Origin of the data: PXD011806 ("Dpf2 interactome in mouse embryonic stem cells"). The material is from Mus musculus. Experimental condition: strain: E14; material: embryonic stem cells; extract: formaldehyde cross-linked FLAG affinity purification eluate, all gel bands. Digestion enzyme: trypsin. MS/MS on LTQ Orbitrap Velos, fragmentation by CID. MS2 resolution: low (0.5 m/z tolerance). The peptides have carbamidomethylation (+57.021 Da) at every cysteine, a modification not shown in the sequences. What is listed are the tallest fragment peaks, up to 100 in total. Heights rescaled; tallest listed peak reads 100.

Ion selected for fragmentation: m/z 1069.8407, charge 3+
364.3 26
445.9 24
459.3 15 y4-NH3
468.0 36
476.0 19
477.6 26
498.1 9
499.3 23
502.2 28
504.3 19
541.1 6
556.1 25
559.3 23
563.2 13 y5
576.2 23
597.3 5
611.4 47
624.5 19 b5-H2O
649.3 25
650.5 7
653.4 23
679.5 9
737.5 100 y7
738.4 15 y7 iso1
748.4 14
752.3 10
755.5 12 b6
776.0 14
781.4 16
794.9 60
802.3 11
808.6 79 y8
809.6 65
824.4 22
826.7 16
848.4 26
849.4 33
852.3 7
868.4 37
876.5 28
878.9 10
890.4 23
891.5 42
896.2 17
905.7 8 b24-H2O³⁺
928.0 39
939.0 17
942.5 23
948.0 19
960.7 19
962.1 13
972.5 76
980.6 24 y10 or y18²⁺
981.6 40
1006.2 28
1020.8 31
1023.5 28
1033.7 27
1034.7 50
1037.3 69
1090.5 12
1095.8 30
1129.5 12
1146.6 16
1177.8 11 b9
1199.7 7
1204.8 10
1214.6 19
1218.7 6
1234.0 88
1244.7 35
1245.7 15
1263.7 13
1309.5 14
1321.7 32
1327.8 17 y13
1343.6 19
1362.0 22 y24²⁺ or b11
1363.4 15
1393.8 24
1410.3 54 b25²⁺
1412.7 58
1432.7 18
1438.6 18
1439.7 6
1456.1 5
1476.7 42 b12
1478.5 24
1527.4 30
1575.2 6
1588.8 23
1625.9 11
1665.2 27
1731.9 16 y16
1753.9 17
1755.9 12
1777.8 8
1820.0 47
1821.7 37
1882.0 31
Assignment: DIKEK(fo)LCYVALDFEQEM(ox)ATAASSSSLEK
Posterior probability: 50%
Not ruled out: DIK(fo)EKLCYVALDFEQEM(ox)ATAASSSSLEK 25%; (fo)-DIKEKLCYVALDFEQEM(ox)ATAASSSSLEK 10%
Measured neutral mass: 3206.500 Da